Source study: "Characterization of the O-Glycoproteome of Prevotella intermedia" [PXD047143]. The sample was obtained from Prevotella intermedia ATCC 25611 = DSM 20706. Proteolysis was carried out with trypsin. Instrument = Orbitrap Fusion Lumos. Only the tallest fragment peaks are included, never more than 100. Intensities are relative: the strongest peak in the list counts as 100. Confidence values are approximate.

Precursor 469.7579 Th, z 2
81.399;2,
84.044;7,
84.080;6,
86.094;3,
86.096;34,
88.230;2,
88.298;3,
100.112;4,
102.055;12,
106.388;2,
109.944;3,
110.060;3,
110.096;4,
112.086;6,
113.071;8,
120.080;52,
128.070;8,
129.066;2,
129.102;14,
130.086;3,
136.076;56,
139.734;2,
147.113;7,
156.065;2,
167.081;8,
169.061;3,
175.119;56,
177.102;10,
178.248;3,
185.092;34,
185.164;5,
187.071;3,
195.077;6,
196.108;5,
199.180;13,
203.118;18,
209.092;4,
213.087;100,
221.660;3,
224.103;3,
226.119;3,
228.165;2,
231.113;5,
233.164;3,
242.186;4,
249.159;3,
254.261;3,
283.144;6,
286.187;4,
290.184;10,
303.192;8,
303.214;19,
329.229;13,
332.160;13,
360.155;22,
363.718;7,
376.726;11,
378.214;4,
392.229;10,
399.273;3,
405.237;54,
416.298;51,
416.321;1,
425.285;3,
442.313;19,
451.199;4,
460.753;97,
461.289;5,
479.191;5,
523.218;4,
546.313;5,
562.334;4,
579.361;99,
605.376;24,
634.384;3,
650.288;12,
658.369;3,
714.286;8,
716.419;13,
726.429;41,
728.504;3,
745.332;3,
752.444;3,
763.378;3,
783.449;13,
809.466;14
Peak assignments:
ion	m/z
y1 +R	175.12
y2 +K	303.21
y3 +L	416.30
y4 +Y	579.36
y4²⁺	290.18
y5 +F	726.43
y5²⁺	363.72
y6 +G	783.45
y6²⁺	392.23
b1 +[Delta:H(2)C(2)]-E	156.07
b2 +G	213.09
b3 +F	360.16
b4 +Y	523.22
y2-NH3	286.19
y3-NH3	399.27
y4-NH3	562.33
b2-H2O	195.08
a1	128.07
a2	185.09
a3	332.16
parent-H2O²⁺	460.75
int LK	242.19
imm. E-H2O	84.04
imm. K-NH3	84.08
imm. L/I	86.10
imm. E	102.06
imm. R-NH3	112.09
imm. F	120.08
imm. Y	136.08
Call: [Delta:H(2)C(2)]-EGFYLKR
Estimated confidence: 0.90
Mods: an acetaldehyde adduct on the N-terminus | Calculated monoisotopic mass: 937.5022 Da | Explained intensity: 67% | Bonds covered: 6 of 6 | Precursor neutral mass: 937.501 Da | Stretches of unproven order: none